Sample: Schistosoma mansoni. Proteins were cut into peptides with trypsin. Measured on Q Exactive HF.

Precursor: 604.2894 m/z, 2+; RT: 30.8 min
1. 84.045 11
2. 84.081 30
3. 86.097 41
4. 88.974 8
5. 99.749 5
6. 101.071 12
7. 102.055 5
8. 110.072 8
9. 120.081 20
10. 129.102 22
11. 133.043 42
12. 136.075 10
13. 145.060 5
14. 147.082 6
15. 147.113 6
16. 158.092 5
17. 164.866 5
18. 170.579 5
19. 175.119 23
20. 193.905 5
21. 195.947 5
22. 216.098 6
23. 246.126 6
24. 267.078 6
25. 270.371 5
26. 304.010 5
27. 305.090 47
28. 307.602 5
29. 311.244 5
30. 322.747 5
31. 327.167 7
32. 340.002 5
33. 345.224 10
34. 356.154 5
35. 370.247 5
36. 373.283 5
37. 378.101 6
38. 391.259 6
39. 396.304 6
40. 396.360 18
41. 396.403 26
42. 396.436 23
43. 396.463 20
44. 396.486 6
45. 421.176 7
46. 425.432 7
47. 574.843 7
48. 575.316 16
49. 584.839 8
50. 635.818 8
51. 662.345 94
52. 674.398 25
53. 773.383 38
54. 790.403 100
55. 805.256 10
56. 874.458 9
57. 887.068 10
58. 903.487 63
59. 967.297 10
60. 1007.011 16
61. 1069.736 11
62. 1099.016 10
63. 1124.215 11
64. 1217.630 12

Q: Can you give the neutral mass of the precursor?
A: Applying (m/z − 1.00728) × 2 yields 1206.564 Da.

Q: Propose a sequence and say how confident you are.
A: SGC[Carbamidomethyl]LQSTELGR
Match confidence: confident
Alternative assignments: none close

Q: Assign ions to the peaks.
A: 790.403 [y7]; 662.345 [y6]; 903.487 [y8]; 305.090 [b3]; 133.043 [Imm-C(cam)]; 86.097 [Imm-L/I]; 773.383 [y7-NH3]; 175.119 [y1]; 575.316 [y5]; 101.071 [Imm-Q]; 84.045 [Imm-E-H2O]; 345.224 [y3]; 216.098 [QS internal]; 145.060 [b2]; 102.055 [Imm-E]; 158.092 [y1-NH3]

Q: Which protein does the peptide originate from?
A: U5 small nuclear ribonucleoprotein 200 kDa helicase (A0A3Q0KK47), residues 1000 to 1010.